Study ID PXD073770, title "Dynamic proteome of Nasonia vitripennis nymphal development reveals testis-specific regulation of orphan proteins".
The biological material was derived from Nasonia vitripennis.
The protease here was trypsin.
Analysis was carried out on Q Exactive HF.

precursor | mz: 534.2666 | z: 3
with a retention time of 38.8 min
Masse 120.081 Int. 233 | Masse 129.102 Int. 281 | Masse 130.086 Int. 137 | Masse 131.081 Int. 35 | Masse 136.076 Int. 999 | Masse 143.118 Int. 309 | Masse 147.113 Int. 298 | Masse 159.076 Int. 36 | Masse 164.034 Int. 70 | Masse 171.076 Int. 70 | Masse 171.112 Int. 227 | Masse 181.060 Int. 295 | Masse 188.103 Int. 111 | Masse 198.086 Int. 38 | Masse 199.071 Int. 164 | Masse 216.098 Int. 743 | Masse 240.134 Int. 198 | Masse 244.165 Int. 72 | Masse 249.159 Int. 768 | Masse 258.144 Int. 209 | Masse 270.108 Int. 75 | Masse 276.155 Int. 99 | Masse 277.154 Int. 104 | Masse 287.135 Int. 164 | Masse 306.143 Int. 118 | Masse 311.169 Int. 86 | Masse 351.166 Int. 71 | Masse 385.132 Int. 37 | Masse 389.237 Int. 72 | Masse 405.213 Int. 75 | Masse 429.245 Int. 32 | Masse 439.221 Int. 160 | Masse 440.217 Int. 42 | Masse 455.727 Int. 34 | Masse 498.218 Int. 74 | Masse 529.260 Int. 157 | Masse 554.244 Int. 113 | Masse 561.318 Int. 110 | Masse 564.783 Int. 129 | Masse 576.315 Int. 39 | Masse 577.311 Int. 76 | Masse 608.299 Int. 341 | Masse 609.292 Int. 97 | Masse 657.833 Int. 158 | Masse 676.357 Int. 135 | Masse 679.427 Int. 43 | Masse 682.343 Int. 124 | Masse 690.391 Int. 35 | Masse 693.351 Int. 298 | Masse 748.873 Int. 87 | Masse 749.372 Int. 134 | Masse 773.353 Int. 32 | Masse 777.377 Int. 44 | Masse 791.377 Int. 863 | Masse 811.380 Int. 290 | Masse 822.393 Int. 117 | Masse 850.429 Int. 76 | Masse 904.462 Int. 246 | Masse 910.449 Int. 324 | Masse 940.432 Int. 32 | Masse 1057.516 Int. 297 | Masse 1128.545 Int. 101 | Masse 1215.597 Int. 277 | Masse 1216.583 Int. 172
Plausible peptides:
* SQAVSAFVEKDYEK | firm
Modified residues: none
Molecular formula: C71H109N17O25
Calculated mass: 1599.7781 Da
Precursor mass error: -0.1 ppm
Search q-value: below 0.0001
Source protein: STI1 domain-containing protein (100680118, A0A7M7HAW2)
Taxon: Nasonia vitripennis
Precursor neutral mass: 1599.778 Da
Assigned peaks:
* 147.11 = y1 +K
* 276.16 = y2 +E
* 439.22 = y3 +Y
* 554.24 = y4 +D
* 682.34 = y5 +K
* 811.38 = y6 +E
* 910.45 = y7 +V
* 455.73 = y7(2+)
* 1057.52 = y8 +F
* 529.26 = y8(2+)
* 1128.55 = y9 +A
* 564.78 = y9(2+)
* 1215.60 = y10 +S
* 608.30 = y10(2+)
* 657.83 = y11(2+) +V
* 693.35 = y12(2+) +A
* 216.10 = b2 +SQ
* 287.14 = b3 +A
* 129.10 = y1-18
* 130.09 = y1-17
* 258.14 = y2-18
* 748.87 = y13-17(2+)
* 198.09 = b2-18
* 199.07 = b2-17
* 270.11 = b3-17
* 188.10 = a2
* 131.08 = internal SA-28
* 143.12 = internal AV-28
* 159.08 = internal SA
* 171.11 = internal AV
* 306.14 = internal SAF
* 405.21 = internal VSAF
* 120.08 = imm F
* 136.08 = imm Y
* 749.37 = y13-17(2+) iso1